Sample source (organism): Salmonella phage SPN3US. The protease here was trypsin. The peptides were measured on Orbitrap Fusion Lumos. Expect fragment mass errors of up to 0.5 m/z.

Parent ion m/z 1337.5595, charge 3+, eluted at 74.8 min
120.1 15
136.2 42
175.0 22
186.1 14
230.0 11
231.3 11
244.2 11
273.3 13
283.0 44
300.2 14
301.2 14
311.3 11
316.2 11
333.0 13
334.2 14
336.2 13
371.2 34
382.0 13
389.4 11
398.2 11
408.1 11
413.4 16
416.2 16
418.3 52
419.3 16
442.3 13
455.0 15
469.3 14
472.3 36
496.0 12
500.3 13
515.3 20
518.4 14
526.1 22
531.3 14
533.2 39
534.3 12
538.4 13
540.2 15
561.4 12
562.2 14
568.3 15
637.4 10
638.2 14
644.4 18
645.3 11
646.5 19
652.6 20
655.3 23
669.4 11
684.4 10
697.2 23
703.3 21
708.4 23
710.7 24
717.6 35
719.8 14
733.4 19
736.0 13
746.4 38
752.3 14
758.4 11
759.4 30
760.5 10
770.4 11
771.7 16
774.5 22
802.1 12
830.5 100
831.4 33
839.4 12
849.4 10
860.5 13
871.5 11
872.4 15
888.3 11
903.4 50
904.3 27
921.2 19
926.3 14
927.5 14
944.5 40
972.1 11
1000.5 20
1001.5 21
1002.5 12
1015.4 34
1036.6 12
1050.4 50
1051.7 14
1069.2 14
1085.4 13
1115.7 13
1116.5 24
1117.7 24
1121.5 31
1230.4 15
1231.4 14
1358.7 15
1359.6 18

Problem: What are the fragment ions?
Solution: 120.1 immonium F, 136.2 immonium Y, 186.1 b3^2+, 371.2 b3, 418.3 y3, 419.3 y3 isotope, 472.3 b4, 533.2 y4, 534.3 y4 isotope, 561.4 b10^2+, 646.5 y5, 669.4 b12^2+, 703.3 b6, 717.6 y12^2+, 719.8 b13^2+, 733.4 y6, 830.5 y7, 831.4 y7 isotope, 903.4 b8, 904.3 b8 isotope, 944.5 y8, 1015.4 y9, 1050.4 b9, 1121.5 b10

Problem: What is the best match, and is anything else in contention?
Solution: RVDTC(+57.02)AAEFATDTAYM(+15.99)YSTYEDEC(+57.02)EANPSIDRDK, 0.99